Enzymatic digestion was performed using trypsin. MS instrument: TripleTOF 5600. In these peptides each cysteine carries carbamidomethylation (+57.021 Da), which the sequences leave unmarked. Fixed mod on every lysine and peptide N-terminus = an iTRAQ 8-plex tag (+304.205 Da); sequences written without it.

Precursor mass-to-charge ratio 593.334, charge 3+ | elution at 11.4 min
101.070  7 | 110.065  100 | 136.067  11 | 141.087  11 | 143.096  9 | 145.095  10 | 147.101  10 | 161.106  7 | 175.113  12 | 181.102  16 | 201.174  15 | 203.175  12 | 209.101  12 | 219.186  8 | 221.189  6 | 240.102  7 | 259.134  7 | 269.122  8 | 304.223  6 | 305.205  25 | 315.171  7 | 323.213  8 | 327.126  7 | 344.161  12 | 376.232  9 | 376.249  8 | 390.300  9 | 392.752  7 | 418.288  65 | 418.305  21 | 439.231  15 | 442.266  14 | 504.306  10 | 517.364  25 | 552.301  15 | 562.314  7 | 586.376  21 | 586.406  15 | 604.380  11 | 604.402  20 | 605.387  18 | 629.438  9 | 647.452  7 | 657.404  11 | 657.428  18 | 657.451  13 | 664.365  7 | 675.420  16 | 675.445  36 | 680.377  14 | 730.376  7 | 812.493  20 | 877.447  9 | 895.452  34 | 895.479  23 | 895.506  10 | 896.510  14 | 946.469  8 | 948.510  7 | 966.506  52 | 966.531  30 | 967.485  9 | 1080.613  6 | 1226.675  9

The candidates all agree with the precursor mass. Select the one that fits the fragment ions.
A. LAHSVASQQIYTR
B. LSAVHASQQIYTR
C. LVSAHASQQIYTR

Answer C: LVSAHASQQIYTR. Matched b and y ions stand at 8 for A, 9 for B and 11 for C.

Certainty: confident, 99%
Annotation: imm. Q (101.070); a1 (390.300); b1 (418.305); y3 (439.231); b6²⁺ (442.266); b2 (517.364); b3-H2O (586.376); b3 (604.402); b4-H2O (657.428); b4 (675.445); y5 (680.377); b5 (812.493); y7-H2O (877.447); y7 (895.452); y8 (966.506); b8-H2O (1080.613); b9 (1226.675)